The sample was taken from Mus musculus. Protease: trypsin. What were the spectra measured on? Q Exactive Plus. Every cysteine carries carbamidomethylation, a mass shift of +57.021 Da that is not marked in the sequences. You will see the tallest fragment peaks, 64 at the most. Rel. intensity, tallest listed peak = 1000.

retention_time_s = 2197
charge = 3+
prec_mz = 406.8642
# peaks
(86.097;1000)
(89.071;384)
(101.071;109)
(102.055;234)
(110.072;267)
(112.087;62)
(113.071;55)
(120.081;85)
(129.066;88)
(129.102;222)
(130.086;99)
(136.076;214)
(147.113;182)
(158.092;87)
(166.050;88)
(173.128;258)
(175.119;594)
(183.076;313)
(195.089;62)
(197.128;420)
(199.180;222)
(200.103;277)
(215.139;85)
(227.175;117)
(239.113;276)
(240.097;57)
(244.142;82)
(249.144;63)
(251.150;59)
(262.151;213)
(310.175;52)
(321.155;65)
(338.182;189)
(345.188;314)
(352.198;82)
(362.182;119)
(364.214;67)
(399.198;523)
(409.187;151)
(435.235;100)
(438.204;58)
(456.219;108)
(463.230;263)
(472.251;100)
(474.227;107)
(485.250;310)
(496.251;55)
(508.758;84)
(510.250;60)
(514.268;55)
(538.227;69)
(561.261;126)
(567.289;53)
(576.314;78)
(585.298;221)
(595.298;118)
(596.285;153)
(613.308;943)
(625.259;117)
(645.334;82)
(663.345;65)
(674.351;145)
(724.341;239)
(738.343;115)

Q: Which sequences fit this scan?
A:
- ELTHLSEM[Oxidation]SR, probability 99%

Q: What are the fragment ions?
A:
y1 175.119
y2 262.151
y3 409.187
y4 538.227
y5 625.259
y6 738.343
y7^2 438.204
y1-17 158.092
y2-18 244.142
y3-64 345.188
y4-64 474.227
y5-64 561.261
b4-18 463.230
b5-18 576.314
b6-18 663.345
a1 102.055
a2 215.139
int HLS 338.182
int LTH 352.198
immonium L/I 86.097
immonium H 110.072
immonium R-17 112.087

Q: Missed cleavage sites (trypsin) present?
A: None were missed.

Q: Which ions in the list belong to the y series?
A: y1, y2, y3, y4, y5, y6 and y7.

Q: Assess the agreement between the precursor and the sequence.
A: We calculate m/z 406.8643, so the error is -0.2 ppm.